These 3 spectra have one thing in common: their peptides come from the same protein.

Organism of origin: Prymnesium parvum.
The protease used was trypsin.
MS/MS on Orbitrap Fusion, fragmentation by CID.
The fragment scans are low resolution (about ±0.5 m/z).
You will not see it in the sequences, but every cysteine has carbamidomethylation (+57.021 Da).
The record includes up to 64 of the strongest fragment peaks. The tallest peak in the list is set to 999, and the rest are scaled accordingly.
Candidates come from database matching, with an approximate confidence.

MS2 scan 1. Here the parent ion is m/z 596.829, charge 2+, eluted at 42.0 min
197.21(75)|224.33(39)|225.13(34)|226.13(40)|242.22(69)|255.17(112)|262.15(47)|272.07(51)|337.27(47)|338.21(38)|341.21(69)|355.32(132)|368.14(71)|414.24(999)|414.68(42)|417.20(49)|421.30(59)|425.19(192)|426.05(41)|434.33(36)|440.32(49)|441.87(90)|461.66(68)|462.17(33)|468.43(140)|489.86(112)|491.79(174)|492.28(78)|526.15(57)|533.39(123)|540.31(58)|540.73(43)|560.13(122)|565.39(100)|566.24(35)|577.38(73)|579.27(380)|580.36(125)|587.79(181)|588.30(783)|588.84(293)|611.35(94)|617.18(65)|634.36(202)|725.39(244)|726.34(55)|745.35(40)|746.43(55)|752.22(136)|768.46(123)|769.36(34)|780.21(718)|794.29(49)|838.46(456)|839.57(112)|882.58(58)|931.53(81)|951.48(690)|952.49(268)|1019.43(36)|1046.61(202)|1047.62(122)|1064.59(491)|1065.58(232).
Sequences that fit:
- KLILNGEYDK (very strong, 99%)
Matched peaks:
224.33 → b2-H2O
242.22 → b2
262.15 → y2
337.27 → b3-H2O
355.32 → b3
425.19 → y3
426.05 → y3 13C
440.32 → a4
468.43 → b4
565.39 → b5-NH3
566.24 → b5-NH3 13C
588.30 → prec-H2O^2+
611.35 → y5
725.39 → y6
726.34 → y6 13C
768.46 → b7
769.36 → b7 13C
838.46 → y7
839.57 → y7 13C
931.53 → b8
951.48 → y8
952.49 → y8 13C
1046.61 → b9
1064.59 → y9
1065.58 → y9 13C

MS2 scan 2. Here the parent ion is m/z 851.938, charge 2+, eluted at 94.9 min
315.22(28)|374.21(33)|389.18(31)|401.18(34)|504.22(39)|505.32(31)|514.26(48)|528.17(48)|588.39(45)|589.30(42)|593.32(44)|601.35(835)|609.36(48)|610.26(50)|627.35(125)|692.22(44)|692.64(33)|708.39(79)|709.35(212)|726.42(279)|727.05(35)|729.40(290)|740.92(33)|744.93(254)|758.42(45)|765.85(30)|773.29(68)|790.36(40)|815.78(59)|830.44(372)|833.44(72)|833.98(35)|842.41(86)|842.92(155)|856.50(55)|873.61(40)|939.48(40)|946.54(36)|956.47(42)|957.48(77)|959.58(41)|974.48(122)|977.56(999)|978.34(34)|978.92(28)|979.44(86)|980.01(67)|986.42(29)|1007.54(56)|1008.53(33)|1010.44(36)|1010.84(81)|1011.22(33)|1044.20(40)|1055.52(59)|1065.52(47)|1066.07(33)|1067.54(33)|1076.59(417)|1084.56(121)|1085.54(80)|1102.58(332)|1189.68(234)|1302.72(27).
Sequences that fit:
- GNNDLLVFTQPDTIR (very strong, 99%)
Matched peaks:
389.18 → y3
401.18 → b4
504.22 → y4
514.26 → b5
601.35 → y5
609.36 → b6-H2O
610.26 → b6-NH3
627.35 → b6
708.39 → b7-H2O
709.35 → b7-NH3
726.42 → b7
729.40 → y6
830.44 → y7
842.92 → prec-H2O^2+
856.50 → b8-NH3
873.61 → b8
946.54 → a9
956.47 → b9-H2O
957.48 → b9-NH3
959.58 → y8-H2O
974.48 → b9
977.56 → y8
1076.59 → y9
1084.56 → b10-H2O
1102.58 → b10
1189.68 → y10
1302.72 → y11

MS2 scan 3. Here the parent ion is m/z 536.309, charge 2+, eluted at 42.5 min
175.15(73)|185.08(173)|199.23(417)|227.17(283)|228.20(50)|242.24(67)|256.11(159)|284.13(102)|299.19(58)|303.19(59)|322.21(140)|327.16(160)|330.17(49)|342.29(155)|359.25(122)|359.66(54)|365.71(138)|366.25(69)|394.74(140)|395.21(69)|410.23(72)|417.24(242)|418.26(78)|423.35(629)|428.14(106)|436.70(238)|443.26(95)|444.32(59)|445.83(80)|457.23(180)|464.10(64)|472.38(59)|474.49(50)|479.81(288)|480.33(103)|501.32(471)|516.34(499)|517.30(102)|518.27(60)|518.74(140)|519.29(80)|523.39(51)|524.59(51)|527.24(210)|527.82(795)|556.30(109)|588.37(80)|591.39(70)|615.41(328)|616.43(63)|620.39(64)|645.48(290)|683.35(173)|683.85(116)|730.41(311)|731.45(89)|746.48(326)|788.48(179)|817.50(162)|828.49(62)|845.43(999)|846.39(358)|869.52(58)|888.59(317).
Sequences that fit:
- LLDDVVNKR (very strong, 99%)
Matched peaks:
175.15 → y1
199.23 → a2
227.17 → b2
303.19 → y2
342.29 → b3
365.71 → y6^2+
417.24 → y3
418.26 → y3 13C
423.35 → y7^2+
457.23 → b4
479.81 → y8^2+
516.34 → y4
517.30 → y4 13C
527.24 → prec-H2O^2+
556.30 → b5
615.41 → y5
616.43 → y5 13C
730.41 → y6
731.45 → y6 13C
828.49 → y7-NH3
845.43 → y7
846.39 → y7 13C
869.52 → a8

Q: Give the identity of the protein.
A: methionine synthase (AB1Y20_000608, A0AB34K906).

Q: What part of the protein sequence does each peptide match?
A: GNNDLLVFTQPDTIR (132-146), KLILNGEYDK (459-468), LLDDVVNKR (1096-1104).

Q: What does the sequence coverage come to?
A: 34 of 1341 amino acid residues (3%).